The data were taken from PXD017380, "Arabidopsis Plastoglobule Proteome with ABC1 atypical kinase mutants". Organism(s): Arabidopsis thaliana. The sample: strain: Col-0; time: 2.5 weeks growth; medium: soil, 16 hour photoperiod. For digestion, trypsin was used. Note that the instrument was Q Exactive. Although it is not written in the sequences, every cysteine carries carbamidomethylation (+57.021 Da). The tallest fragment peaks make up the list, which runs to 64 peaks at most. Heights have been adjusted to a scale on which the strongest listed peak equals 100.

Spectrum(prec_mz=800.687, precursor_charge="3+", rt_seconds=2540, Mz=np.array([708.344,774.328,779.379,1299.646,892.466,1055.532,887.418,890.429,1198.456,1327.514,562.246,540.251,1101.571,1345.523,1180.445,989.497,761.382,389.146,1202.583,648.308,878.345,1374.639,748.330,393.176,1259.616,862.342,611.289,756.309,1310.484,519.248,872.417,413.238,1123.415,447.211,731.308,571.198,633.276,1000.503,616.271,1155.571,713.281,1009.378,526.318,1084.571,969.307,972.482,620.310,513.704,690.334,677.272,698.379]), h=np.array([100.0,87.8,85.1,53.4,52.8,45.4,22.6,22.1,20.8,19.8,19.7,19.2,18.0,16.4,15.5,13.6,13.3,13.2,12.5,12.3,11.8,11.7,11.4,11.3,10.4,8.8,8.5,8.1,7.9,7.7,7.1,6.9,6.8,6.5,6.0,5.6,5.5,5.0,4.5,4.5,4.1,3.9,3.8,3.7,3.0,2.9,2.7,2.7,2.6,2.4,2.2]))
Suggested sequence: QYNLDNMM(+15.99)DGFYIAPAFMDK
Conf.: 75%
Other contenders: QYNLDNM(+15.99)MDGFYIAPAFMDK [25%]
Same sequence; the site is what is uncertain.
Observed mass: 2399.039 Da
Fragment annotation under the best match: 708.344 [y6] | 779.379 [y7] | 892.466 [y8] | 1055.532 [y9] | 1198.456 [b10] | 1327.514 [b11-H2O] | 540.251 [y4] | 1345.523 [b11] | 1180.445 [b10-H2O] | 389.146 [b3-NH3] | 1202.583 [y10] | 1374.639 [y12] | 748.330 [b6] | 393.176 [y3] | 1259.616 [y11] | 862.342 [b7-NH3] | 611.289 [y5] | 1123.415 [b9-H2O] | 447.211 [int(PAFM)] | 731.308 [b6-NH3] | 616.271 [b5-H2O] | 1009.378 [b8-NH3] | 690.334 [y6-H2O]
Apparently also in the isolation window: QYADAVIEVLPTTLIPDDNEGK/3 at m/z 801.08, with 562.246 [y5] | 677.272 [y6] | 761.382 [b7] | 774.328 [y7] | 887.418 [y8] | 890.429 [b8] | 989.497 [b9] | 1000.503 [y9] | 1299.646 [y12]